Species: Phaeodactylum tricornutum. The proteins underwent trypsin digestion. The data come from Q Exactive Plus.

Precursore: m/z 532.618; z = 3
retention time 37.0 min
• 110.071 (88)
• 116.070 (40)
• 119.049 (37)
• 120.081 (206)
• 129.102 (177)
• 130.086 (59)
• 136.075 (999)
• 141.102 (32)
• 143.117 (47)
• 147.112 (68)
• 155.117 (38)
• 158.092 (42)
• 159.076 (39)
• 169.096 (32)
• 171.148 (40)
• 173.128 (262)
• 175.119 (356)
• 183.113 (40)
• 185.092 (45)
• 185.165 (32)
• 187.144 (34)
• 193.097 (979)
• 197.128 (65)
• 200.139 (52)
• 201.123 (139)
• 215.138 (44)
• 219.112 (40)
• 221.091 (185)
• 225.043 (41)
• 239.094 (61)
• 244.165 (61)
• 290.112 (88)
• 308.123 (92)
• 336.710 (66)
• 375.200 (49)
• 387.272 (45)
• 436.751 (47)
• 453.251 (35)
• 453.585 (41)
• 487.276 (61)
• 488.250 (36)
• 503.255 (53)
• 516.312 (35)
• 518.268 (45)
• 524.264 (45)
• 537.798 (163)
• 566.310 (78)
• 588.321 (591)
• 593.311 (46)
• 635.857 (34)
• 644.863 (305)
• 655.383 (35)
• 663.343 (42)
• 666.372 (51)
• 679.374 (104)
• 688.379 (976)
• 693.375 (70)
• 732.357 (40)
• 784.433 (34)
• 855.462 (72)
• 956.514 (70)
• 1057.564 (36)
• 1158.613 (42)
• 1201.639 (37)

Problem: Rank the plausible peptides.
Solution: GYSLTTTAEREIVR
Reliability: secure

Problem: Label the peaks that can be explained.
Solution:
imm(Y)	136.075
a2	193.097
y12^2+	688.379
y10^2+	588.321
y1	175.119
y11^2+	644.863
internal SL-CO	173.128
b2	221.091
y9^2+	537.798
internal SL	201.123
y12-H2O^2+	679.374
b3	308.123
b3-H2O	290.112
y7-NH3	855.462
y8-NH3	956.514
y5^2+	336.710
internal LT-H2O	197.128
y8^2+	487.276
y7^2+	436.751
y3	387.272
internal LT	215.138
y1-NH3	158.092
y10-NH3	1158.613
internal SL-H2O	183.113
y9-NH3	1057.564
y5-NH3	655.383
y4	516.312
y11-H2O^2+	635.857
internal LT-CO	187.144
y6-NH3	784.433

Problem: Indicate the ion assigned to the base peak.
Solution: The peak at m/z 136.075 comes from imm(Y), that is, the immonium ion of tyrosine.

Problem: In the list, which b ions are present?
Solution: b2 and b3.